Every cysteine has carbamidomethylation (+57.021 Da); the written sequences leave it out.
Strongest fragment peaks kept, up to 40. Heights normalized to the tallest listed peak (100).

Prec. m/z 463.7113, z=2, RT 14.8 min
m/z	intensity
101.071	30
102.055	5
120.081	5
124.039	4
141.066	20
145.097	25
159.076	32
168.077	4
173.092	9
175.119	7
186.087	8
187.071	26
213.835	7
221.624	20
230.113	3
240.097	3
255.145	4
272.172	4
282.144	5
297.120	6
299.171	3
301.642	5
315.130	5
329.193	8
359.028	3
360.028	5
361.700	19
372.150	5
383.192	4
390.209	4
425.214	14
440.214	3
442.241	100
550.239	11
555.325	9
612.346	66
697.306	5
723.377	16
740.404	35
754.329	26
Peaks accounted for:
175.119 → y(1)+ +R
390.209 → y(3)+ +TN
550.239 → y(4)+ +C
697.306 → y(5)+ +F
754.329 → y(6)+ +G
173.092 → b(2)+ +TA
230.113 → b(3)+ +G
145.097 → a(2)+
120.081 → imm(F)
Likeliest peptide: TAGFCTNR (0.98)
Mods: only the fixed ones
Chemical formula: C37H59N13O13S
Calculated monoisotopic mass: 925.4076 Da
Share of listed intensity explained: 17%
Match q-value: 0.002
Order not fixed by the main ion series: T1-A2, T6-N7

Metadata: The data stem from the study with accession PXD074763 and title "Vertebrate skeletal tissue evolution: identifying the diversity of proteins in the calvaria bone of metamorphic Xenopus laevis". The sample was taken from Xenopus laevis. Sample conditions: material: calvaria bone (frontoparietal); time: stage NF60 (metamorphic tadpole). For digestion, trypsin was used. The measurements used Q Exactive HF-X as the mass spectrometer and HCD for fragmentation.